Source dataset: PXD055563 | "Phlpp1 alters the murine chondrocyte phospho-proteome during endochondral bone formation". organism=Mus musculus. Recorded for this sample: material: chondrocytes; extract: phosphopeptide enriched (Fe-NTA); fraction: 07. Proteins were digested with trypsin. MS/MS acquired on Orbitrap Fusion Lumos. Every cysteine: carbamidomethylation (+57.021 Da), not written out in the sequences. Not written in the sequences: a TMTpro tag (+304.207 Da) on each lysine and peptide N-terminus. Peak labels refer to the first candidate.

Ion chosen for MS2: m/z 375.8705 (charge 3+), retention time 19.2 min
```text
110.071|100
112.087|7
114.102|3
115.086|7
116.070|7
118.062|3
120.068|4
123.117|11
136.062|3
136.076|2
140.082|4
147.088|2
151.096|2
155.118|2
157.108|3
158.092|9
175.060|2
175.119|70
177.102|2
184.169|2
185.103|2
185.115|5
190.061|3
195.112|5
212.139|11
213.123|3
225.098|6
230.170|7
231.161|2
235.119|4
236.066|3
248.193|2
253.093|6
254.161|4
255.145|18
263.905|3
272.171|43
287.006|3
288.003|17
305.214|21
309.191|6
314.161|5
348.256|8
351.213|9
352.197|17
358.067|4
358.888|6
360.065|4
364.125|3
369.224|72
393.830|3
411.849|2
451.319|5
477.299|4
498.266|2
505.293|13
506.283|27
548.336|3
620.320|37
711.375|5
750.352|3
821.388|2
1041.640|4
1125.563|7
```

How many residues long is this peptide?
Residue count: 7.

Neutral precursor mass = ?
Multiplying (m/z − 1.00728) by 3 gives a neutral mass of 1124.590 Da.

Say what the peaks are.
- 110.07: immonium H
- 369.22: y3
- 175.12: y1
- 272.17: y2
- 620.32: b3
- 506.28: y4
- 305.21: cleaved tag
- 255.15: y2-NH3
- 352.20: y3-NH3
- 505.29: b2
- 158.09: y1-NH3
- 351.21: y3-H2O
- 348.26: a1
- 112.09: immonium R-NH3
- 253.09: int DH
- 225.10: int DH-CO
- 195.11: int PP
- 185.12: y3²⁺
- 254.16: y2-H2O
- 235.12: int HP
- 477.30: a2
- 157.11: y1-H2O
- 750.35: y6

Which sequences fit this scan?
AEDHPPR
Estimated confidence: high, 99%

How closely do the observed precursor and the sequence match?
We calculate m/z 375.8706, so the error is -0.2 ppm.